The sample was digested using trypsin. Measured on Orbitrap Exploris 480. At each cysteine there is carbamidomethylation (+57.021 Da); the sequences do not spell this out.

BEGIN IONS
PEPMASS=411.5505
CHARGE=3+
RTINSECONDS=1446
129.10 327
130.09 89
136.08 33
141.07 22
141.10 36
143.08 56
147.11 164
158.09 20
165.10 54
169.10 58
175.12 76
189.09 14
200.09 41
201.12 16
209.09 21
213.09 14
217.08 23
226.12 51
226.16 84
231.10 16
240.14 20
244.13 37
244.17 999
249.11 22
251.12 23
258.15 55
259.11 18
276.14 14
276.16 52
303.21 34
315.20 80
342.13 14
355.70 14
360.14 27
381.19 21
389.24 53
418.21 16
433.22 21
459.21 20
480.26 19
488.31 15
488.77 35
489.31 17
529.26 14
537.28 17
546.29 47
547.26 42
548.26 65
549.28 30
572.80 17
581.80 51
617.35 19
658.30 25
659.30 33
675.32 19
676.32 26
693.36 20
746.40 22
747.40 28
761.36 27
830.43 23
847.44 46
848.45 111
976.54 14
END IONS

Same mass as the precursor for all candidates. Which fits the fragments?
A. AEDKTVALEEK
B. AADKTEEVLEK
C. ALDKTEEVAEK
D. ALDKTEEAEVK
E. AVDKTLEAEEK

Selected: B, AADKTEEVLEK. Matched fragment ions of the b and y series: 2 for A, 9 for B, 2 for C, 1 for D and 3 for E.

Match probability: 99%
Annotation: 129.10: y(1)-H2O | 147.11: y(1) | 130.09: y(1)-NH3 | 143.08: b(2) | 258.15: y(2)-H2O | 389.24: y(3) | 276.16: y(2) | 847.44: y(7) | 244.13: b(5)²⁺ | 746.40: y(6) | 617.35: y(5) | 572.80: y(10)-NH3²⁺ | 537.28: y(9)-NH3²⁺ | 488.31: y(4)